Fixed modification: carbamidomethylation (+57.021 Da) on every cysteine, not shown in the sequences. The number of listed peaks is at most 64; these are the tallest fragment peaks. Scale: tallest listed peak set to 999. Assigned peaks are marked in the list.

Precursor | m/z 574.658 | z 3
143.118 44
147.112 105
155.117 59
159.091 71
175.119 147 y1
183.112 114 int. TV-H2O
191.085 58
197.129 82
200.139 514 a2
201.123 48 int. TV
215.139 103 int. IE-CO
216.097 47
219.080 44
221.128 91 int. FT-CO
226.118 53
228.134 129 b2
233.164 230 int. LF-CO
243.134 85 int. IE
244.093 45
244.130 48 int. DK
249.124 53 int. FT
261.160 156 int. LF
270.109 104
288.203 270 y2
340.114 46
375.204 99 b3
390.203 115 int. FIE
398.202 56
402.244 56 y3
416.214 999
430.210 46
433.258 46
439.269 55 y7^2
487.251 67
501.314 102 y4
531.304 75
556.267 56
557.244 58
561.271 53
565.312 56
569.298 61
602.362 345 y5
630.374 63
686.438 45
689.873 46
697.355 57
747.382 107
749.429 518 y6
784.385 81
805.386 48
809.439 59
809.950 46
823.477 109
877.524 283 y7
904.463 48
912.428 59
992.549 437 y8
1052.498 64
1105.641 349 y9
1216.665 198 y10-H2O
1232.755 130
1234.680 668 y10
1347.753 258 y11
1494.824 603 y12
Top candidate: NLFIELDKFTVNLR
Estimated confidence: confident
Could also be: none close
Calculated monoisotopic mass: 1720.9512 Da
Bonds covered: 12 of 13
Measured neutral mass: 1720.952 Da

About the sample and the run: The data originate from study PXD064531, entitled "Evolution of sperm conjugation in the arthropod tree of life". The study traces how sperm conjugation evolved across arthropods and uses comparative proteomics of spermatostyles (sperm conjugate structures) from true bugs to test for molecular convergence with beetles. Spermatostyles pooled from several males were prepared in two replicate samples per species, each split into four gel slices. Conditions of this sample: organism: Cuerna striata; material: spermatostyles (pooled from several males); extract: SDS-PAGE gel slice, in-gel tryptic digest; fraction: gel slice 3. Proteins were digested with trypsin. Spectra from Orbitrap Fusion Lumos.